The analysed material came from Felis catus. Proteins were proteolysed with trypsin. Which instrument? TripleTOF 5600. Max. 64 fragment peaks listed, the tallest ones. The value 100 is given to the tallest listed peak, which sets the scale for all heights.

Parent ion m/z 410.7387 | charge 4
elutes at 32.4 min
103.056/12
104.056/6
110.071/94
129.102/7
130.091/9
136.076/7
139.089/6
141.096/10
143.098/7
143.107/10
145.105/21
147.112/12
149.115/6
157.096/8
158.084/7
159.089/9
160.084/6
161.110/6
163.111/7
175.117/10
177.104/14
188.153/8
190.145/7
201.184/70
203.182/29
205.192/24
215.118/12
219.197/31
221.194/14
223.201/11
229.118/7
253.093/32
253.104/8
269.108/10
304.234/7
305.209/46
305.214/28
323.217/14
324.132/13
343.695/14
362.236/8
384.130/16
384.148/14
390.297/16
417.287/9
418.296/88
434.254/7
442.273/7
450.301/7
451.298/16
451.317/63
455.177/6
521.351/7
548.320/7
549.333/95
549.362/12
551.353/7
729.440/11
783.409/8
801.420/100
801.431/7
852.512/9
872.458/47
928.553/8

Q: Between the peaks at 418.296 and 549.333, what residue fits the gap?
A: The match is methionine (M): gap 131.037, residue mass 131.040.

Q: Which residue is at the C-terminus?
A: Lysine, i.e. K.

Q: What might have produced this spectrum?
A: [iTRAQ8plex]-IMHDAIGFK[iTRAQ8plex]
Estimated confidence: almost certain, 99%
Next best: -

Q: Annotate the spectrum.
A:
| m/z | ion |
|---|---|
| 801.420 | b4 |
| 549.333 | b2 |
| 110.071 | immonium H |
| 418.296 | b1 |
| 451.317 | y1 |
| 872.458 | b5 |
| 253.093 | int. HD |
| 305.214 | intact tag |
| 390.297 | a1 |
| 384.130 | int. MHD |
| 324.132 | int. HDA |
| 269.108 | int. MH |
| 783.409 | b4-H2O |